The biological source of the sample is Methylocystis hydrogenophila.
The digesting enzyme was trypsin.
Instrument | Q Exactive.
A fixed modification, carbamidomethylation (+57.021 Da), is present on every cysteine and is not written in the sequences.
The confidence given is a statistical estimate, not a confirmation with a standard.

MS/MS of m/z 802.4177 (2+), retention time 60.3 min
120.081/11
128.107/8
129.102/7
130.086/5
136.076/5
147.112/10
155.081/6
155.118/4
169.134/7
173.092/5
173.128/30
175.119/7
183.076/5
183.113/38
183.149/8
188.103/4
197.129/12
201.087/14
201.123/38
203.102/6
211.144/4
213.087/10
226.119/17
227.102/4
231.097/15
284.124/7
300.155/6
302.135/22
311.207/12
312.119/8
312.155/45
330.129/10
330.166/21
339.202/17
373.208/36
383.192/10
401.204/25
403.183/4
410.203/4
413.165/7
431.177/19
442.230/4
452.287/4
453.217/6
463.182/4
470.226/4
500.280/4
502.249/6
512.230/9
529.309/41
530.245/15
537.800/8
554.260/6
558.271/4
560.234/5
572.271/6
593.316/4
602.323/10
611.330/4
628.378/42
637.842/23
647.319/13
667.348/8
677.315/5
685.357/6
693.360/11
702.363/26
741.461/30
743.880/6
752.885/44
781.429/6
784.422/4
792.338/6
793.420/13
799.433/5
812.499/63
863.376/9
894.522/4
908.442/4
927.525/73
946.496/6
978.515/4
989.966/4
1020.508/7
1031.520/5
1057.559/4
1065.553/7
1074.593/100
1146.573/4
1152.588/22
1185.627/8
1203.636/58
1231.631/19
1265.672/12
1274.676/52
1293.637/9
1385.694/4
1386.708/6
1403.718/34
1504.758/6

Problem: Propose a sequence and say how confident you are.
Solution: VTEAEFDAIVRPEK (very strong, 99%)

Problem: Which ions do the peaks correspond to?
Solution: immonium F 120.081, y1-H2O 129.102, y1-NH3 130.086, y1 147.112, int(EA-CO) 173.092, a2 173.128, int(EA-H2O) 183.076, b2-H2O 183.113, int(EA) 201.087, b2 201.123, int(TE-CO) 203.102, int(TE-H2O) 213.087, int(PE) 227.102, int(TE) 231.097, int(TEA-H2O) 284.124, int(DAI) 300.155, int(TEA) 302.135, int(EAE-H2O) 312.119, b3-H2O 312.155, int(EAE) 330.129, b3 330.166, y3 373.208, b4-H2O 383.192, b4 401.204, int(TEAE) 431.177, int(AEFD) 463.182, a5 502.249, b5-H2O 512.230, y4 529.309, b5 530.245, y9^2+ 537.800, y10-H2O^2+ 593.316, y10^2+ 602.323, y5 628.378, y11^2+ 637.842, b6 677.315, y12-H2O^2+ 693.360, y12^2+ 702.363, y6 741.461, y13-H2O^2+ 743.880, y13^2+ 752.885, b7 792.338, precursor-H2O^2+ 793.420, y7 812.499, b8 863.376, y8 927.525, y9-NH3 1057.559, y9 1074.593, y10-H2O 1185.627, y10 1203.636, b11 1231.631, y11 1274.676, y12-H2O 1385.694, y12-H2O isotope 1386.708, y12 1403.718, y13 1504.758

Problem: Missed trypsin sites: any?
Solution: Missed cleavages: none.

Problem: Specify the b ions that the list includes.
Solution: b2, b3, b4, b5, b6, b7, b8 and b11.

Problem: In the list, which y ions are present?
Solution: y1, y3, y4, y5, y6, y7, y8, y9, y10, y11, y12 and y13.

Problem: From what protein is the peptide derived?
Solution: Fumarate hydratase class II (fumC, A0A9W6GQR5, Methylocystis echinoides), residues 446 to 459.